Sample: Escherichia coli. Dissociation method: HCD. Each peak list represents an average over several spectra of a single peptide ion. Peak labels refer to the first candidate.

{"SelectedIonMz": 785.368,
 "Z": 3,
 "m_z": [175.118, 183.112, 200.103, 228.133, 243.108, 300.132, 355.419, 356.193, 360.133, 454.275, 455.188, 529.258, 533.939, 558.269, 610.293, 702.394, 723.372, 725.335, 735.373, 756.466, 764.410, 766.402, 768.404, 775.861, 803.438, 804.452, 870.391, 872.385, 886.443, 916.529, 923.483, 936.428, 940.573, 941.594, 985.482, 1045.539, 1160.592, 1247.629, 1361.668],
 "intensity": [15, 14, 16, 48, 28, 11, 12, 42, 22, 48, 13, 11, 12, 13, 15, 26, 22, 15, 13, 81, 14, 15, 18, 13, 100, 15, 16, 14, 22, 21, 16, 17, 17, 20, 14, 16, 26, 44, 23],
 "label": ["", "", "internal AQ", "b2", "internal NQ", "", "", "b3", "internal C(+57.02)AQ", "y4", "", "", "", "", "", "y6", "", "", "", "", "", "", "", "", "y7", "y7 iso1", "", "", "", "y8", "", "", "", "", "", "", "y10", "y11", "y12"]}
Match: INQMC(+57.02)AQFNSDEITTFHAVK (prob. 99%)
PTMs: carbamidomethylation on C5
Bonds covered: 9 of 19
Protein: Glycolate oxidase subunit GlcD (glcD, P0AEP9)
Protein positions: 438-457